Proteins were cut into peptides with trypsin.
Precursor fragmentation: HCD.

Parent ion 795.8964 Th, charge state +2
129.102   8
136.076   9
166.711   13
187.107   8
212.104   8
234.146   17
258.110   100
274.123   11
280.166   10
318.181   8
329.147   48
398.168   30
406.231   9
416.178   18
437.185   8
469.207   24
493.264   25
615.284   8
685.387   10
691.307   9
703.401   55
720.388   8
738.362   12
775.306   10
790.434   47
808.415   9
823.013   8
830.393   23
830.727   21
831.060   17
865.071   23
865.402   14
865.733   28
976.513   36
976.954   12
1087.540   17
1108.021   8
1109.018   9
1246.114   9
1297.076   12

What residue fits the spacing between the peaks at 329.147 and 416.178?
Observed difference: 87.031. Matching residue: serine (S). Residue mass: 87.032.

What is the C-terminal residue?
K, lysine.

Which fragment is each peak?
129.102 = y1-18 | 234.146 = y2 | 258.110 = b2 | 329.147 = b3 | 398.168 = b4-18 | 406.231 = y4 | 416.178 = b4 | 469.207 = b5-18 | 493.264 = y5 | 685.387 = y7-18 | 703.401 = y7 | 790.434 = y8 | 976.513 = y9 | 1087.540 = y10-17

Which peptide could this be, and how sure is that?
[Carbamyl]-DVASAQWSPLSATSK, probability 99%

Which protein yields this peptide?
Titin (TTN, Q8WZ42), residues 18277 to 18291.

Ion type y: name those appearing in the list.
y2, y4, y5, y7, y8 and y9.

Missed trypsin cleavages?
There are none.